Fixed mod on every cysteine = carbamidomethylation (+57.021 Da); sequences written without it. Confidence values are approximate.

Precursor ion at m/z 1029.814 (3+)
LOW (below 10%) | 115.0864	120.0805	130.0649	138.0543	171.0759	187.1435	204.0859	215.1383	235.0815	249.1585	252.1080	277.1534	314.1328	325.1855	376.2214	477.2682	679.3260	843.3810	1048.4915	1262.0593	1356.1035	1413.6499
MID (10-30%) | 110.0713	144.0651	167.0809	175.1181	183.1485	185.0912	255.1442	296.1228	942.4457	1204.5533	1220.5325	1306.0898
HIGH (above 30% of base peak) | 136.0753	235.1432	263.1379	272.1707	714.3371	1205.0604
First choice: VYLTSDPSEPINHWN[+0.9840]IYDVEPSEEPR (toss-up, 40%) / VYLTSDPSEPIN[+0.9840]HWNIYDVEPSEEPR (toss-up, 40%) / VYLTSDPSEPINHWNIYDVEPSEEPR as its M+1 isotope (long shot, 5%)
Taxon: Brugia malayi
Ions assigned for the first candidate: 136.0753 [imm(Y)], 235.1432 [a2], 263.1379 [b2], 272.1707 [y2], 714.3371 [y6], 942.4457 [y8], 255.1442 [y2-17], 175.1181 [y1], 296.1228 [int(PSE-18)], 110.0713 [imm(H)], 167.0809 [int(PS-18)], 185.0912 [int(PS)], 1220.5325 [y10], 187.1435 [int(LT-28)], 215.1383 [int(LT)], 325.1855 [int(PIN)], 252.1080 [int(NH)], 477.2682 [b4], 1048.4915 [y17^2], 843.3810 [y7], 314.1328 [int(PSE)], 376.2214 [b3], 277.1534 [int(YL)], 679.3260 [b6], 249.1585 [int(YL-28)]

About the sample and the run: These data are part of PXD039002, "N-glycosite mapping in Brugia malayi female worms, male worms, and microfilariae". Sample organism: Brugia malayi. Recorded for this sample: material: microfilariae; time: microfilariae; treatment: PNGase F deglycosylation in 18O water; extract: total tryptic peptides (no enrichment). The proteins had been digested by trypsin. Fragmentation: HCD; instrument: Q Exactive.